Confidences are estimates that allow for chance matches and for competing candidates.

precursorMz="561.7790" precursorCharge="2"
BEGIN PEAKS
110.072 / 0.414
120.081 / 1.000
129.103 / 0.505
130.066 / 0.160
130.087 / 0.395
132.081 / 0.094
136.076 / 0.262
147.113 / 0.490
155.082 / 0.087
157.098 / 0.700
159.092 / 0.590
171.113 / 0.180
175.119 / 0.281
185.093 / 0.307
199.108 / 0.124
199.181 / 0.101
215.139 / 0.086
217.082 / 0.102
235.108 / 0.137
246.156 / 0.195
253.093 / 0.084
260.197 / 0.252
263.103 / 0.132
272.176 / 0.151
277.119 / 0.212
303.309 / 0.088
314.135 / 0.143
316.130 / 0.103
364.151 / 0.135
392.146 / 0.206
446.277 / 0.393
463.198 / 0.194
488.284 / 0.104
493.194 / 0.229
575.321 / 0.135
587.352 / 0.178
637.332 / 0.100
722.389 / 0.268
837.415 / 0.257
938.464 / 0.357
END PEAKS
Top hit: SPTDFEWLK (99%)
PTMs: none
Molecular formula: C53H75N11O16
Theoretical neutral mass: 1121.5393 Da
Precursor mass error: +3.7 ppm
Explained intensity: 76%
Backbone bonds with an ion: 7 of 8
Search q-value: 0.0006
Protein's organism: Mus musculus
Observed mass: 1121.543 Da
Stretches of unproven order: S1-P2
Peaks accounted for: 147.113 y(1), 260.197 y(2), 446.277 y(3), 575.321 y(4), 722.389 y(5), 837.415 y(6), 938.464 y(7), 185.093 b(2), 129.103 y(1)-18, 130.087 y(1)-17, 157.098 a(2), 171.113 PT-28 internal, 199.108 PT internal, 217.082 TD internal, 235.108 DF-28 internal, 263.103 DF internal, 277.119 FE internal, 314.135 PTD internal, 316.130 EW internal, 364.151 TDF internal, 392.146 DFE internal, 463.198 FEW internal, 493.194 TDFE internal, 120.081 immonium F, 159.092 immonium W

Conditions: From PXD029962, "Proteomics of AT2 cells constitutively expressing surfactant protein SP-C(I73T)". The origin of the sample is Mus musculus. Recorded for this sample: strain: C57BL/6J; material: isolated lung alveolar type 2 cells; genotype: Sftpc I73T knock-in (I73T/CreERT). Proteins were proteolysed with trypsin. Mass spectrometer: Q Exactive HF. Fragmentation method: HCD.